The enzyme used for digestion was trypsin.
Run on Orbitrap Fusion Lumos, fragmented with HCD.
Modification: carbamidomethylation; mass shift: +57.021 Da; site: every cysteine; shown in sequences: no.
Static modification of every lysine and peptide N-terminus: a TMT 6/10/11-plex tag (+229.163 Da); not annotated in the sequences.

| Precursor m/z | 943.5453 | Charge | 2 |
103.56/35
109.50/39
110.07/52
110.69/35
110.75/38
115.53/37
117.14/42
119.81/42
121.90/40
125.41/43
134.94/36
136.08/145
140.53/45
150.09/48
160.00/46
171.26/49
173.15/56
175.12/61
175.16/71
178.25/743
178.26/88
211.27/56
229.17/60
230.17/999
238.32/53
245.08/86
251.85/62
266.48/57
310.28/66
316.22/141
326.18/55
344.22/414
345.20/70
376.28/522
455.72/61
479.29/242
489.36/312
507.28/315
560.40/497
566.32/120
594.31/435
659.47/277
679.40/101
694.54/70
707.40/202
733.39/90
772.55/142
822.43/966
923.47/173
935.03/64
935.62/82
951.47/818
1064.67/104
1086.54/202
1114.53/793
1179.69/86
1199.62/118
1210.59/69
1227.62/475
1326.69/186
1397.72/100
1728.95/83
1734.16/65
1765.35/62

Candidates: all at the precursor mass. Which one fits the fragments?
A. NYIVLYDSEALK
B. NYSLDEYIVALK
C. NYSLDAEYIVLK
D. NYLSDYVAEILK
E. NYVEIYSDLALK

NYSLDEYIVALK, choice B. The counts of b and y ions that match are 7 for A, 18 for B, 10 for C, 9 for D and 7 for E.

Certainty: 0.99
Interpreted peaks: y1 at 376.28, y2 at 489.36, y3 at 560.40, y4 at 659.47, y5 at 772.55, y6 at 935.62, y7 at 1064.67, y8 at 1179.69, b1 at 344.22, b2 at 507.28, b3 at 594.31, b4 at 707.40, b5 at 822.43, b6 at 951.47, b7 at 1114.53, b8 at 1227.62, b9 at 1326.69, b10 at 1397.72, b8-NH3 at 1210.59, a1 at 316.22, a2 at 479.29, a3 at 566.32, a4 at 679.40, a6 at 923.47, a7 at 1086.54, a8 at 1199.62, prec-NH3^2+ at 935.03, internal DE at 245.08, immonium Y at 136.08, tag ion at 230.17